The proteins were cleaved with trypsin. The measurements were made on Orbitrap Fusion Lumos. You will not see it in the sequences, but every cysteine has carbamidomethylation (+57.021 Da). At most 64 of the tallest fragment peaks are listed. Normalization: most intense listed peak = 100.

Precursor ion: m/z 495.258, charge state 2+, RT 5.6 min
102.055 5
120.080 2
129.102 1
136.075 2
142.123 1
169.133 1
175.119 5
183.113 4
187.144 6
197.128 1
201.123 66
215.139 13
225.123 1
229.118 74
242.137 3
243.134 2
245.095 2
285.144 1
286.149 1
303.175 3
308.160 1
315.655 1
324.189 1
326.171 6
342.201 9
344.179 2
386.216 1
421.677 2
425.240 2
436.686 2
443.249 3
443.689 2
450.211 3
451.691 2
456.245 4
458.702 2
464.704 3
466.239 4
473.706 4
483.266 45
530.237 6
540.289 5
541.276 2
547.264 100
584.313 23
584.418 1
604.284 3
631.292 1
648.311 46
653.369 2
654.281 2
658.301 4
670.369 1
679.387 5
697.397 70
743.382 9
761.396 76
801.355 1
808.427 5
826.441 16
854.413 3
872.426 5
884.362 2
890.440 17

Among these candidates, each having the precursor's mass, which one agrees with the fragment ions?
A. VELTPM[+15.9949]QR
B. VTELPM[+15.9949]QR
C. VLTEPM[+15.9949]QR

Candidate A.

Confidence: 0.99
Identified fragments: 175.119 -> y1, 303.175 -> y2, 450.211 -> y3, 547.264 -> y4, 648.311 -> y5, 761.396 -> y6, 890.440 -> y7, 229.118 -> b2, 342.201 -> b3, 443.249 -> b4, 286.149 -> y2-NH3, 386.216 -> y3-CH4SO, 483.266 -> y4-CH4SO, 530.237 -> y4-NH3, 584.313 -> y5-CH4SO, 315.655 -> y5-H2O²⁺, 697.397 -> y6-CH4SO, 743.382 -> y6-H2O, 826.441 -> y7-CH4SO, 872.426 -> y7-H2O, 324.189 -> b3-H2O, 425.240 -> b4-H2O, 201.123 -> a2, 187.144 -> LT-CO internal, 197.128 -> LT-H2O internal, 215.139 -> LT internal, 225.123 -> EL-H2O internal, 243.134 -> EL internal, 245.095 -> PM[+15.9949] internal, 326.171 -> ELT-H2O internal, 344.179 -> ELT internal, 102.055 -> immonium E